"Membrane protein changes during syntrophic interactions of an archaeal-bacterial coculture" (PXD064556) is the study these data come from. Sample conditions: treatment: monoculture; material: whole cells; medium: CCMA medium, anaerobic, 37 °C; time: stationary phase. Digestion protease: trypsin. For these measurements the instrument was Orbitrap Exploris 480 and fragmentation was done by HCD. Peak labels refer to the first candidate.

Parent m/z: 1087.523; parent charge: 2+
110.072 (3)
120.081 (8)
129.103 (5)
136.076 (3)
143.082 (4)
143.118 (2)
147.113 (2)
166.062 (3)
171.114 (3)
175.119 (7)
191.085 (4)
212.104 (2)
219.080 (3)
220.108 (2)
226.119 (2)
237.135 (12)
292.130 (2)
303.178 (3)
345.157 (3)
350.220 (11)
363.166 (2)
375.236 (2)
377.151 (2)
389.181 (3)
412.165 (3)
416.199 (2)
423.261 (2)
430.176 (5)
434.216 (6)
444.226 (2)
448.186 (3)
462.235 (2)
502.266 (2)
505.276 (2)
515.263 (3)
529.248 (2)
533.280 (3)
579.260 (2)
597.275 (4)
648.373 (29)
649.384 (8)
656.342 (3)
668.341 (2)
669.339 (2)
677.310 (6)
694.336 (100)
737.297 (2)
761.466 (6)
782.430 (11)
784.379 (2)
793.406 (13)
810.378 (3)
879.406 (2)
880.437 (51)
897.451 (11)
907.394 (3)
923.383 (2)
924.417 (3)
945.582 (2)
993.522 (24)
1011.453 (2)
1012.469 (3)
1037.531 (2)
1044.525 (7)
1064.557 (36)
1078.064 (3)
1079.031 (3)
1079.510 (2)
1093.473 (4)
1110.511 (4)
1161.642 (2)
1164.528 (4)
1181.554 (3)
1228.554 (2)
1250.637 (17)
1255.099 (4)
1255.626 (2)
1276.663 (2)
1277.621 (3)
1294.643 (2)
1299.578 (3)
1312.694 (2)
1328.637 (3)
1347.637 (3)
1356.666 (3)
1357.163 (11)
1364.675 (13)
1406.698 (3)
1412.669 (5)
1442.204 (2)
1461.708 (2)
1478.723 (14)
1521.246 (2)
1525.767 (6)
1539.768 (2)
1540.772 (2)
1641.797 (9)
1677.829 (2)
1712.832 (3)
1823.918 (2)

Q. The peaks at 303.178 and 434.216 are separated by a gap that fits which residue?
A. The residue mass of methionine (M) is 131.040, which matches the gap of 131.038.

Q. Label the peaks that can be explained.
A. 175.119 y(1) +R, 303.178 y(2) +Q, 434.216 y(3) +M, 597.275 y(4) +Y, 694.336 y(5) +P, 793.406 y(6) +V, 880.437 y(7) +S, 993.522 y(8) +I, 1064.557 y(9) +A, 1250.637 y(10) +W, 1364.675 y(11) +N, 1478.723 y(12) +N, 1641.797 y(13) +Y, 1712.832 y(14) +A, 171.114 b(2) +VA, 462.235 b(5) +FGS, 533.280 b(6) +A, 810.378 b(8) +YN, 924.417 b(9) +N, 1110.511 b(10) +W, 1181.554 b(11) +A, 1294.643 b(12) +I, 677.310 y(5)-NH3, 1347.637 y(11)-NH3, 1461.708 y(12)-NH3, 444.226 b(5)-H2O, 515.263 b(6)-H2O, 907.394 b(9)-NH3, 1093.473 b(10)-NH3, 1164.528 b(11)-NH3, 143.118 a(2), 505.276 a(6), 1079.031 p-NH3²⁺, 292.130 int(FGS), 363.166 int(AFGS), 120.081 immonium F, 136.076 immonium Y

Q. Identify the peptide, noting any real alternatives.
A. VAFGSAYNNWAISVPYMQR (0.90)
Probable second peptide in the scan: VHLFGDDIDTDAIIPGAYLK (2+, m/z 1087.07): 147.113 y(1), 237.135 b(2), 350.220 b(3), 423.261 y(3), 648.373 y(6), 669.339 b(6), 897.451 b(8), 945.582 y(9), 1012.469 b(9), 1228.554 b(11), 1412.669 b(13), 1823.918 y(17)